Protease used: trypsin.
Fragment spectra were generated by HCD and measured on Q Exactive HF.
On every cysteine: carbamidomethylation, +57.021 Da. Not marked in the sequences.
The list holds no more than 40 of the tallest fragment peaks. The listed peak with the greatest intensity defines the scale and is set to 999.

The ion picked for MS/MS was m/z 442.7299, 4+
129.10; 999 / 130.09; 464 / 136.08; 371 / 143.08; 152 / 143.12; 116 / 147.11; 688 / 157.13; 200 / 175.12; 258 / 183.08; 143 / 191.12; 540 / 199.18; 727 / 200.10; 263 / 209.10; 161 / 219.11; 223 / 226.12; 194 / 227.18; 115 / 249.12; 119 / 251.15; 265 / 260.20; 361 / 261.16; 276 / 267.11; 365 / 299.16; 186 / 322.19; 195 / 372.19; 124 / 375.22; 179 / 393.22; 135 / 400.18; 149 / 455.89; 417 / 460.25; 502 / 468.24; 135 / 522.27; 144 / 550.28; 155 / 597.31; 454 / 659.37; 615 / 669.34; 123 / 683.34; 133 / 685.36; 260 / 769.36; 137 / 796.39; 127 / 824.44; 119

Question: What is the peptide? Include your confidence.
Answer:
* FAALHEFQNLHAQNK (99%)

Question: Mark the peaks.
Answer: {"129.10": "y1-H2O", "147.11": "y1", "191.12": "a2", "460.25": "y4", "130.09": "y1-NH3", "597.31": "y5", "455.89": "y11^3", "267.11": "int. HE", "261.16": "y2", "251.15": "int. LH", "200.10": "int. AQ", "219.11": "b2", "322.19": "int. ALH", "299.16": "y5^2", "209.10": "int. HA", "550.28": "y9^2", "143.08": "int. AA", "468.24": "y8-NH3^2", "393.22": "int. AALH", "683.34": "y11^2", "372.19": "y3-NH3", "669.34": "b6", "824.44": "y7"}

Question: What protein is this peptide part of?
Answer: Glycogen [starch] synthase (gsy-1, Q9U2D9, Caenorhabditis elegans), residues 305 to 319.